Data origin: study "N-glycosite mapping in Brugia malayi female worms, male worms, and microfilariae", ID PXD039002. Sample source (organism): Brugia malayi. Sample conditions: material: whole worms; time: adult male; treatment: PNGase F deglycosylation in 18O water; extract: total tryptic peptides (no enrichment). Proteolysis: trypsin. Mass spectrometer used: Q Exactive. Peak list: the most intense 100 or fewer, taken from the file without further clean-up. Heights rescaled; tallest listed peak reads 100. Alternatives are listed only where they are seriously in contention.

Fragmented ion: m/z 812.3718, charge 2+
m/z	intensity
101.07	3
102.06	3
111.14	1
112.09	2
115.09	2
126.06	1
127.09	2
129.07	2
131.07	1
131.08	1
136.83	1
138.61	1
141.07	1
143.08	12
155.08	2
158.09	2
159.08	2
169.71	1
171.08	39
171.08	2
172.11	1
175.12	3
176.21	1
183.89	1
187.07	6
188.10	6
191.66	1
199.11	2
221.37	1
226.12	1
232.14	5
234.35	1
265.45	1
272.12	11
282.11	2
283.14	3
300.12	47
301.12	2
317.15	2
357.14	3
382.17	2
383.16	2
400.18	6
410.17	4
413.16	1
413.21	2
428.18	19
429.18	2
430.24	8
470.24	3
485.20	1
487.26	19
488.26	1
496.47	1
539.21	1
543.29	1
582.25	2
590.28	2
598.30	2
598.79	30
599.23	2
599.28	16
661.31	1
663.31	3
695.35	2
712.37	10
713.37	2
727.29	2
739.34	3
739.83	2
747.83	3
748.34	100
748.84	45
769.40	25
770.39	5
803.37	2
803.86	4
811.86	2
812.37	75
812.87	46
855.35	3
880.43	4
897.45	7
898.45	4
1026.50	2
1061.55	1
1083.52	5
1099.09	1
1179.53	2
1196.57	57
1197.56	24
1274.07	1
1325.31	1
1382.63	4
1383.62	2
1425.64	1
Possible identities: {"GAP[+15.9949]GEP[+15.9949]GEQGPQGPTGR": "75%"}
Neutral mass: 1622.729 Da
Assigned peaks: a2 = 101.07, immonium E = 102.06, immonium R-17 = 112.09, internal GP-28 = 127.09, b2 = 129.07, internal TG-28 = 131.08, internal TG-18 = 141.07, internal P[+15.9949]G-28 = 143.08, internal GP = 155.08, y1-17 = 158.09, internal TG = 159.08, internal P[+15.9949]G = 171.08, y1 = 175.12, internal GE = 187.07, internal PT = 199.11, internal PQ = 226.12, y2 = 232.14, internal P[+15.9949]GE-18 = 282.11, internal QGP = 283.14, internal P[+15.9949]GE = 300.12, internal P[+15.9949]GE isotope = 301.12, internal GEP[+15.9949]G = 357.14, a5 = 400.18, b5-18 = 410.17, internal P[+15.9949]GEP[+15.9949] = 413.16, y4-17 = 413.21, b5 = 428.18, b5 isotope = 429.18, y4 = 430.24, y5-17 = 470.24, internal P[+15.9949]GEQG = 485.20, y5 = 487.26, y5 isotope = 488.26, internal P[+15.9949]GEQGP = 582.25, y12-17^2 = 590.28, y6-17 = 598.30, y12^2 = 598.79, internal P[+15.9949]GEP[+15.9949]GE = 599.23, y12^2 isotope = 599.28, y13^2 = 663.31, y7-17 = 695.35, y7 = 712.37, y7 isotope = 713.37, b8 = 727.29, y15-18^2 = 739.34, y15-18^2 isotope = 739.83, y15^2 = 748.34, y15^2 isotope = 748.84, y8 = 769.40, y8 isotope = 770.39, precursor-18^2 = 803.37, precursor-17^2 = 803.86, precursor^2 = 812.37, precursor^2 isotope = 812.87, b9 = 855.35, y9-17 = 880.43, y9 = 897.45, y10 = 1026.50, y11 = 1083.52, y12-17 = 1179.53, y12 = 1196.57, y12 isotope = 1197.56, y14 = 1382.63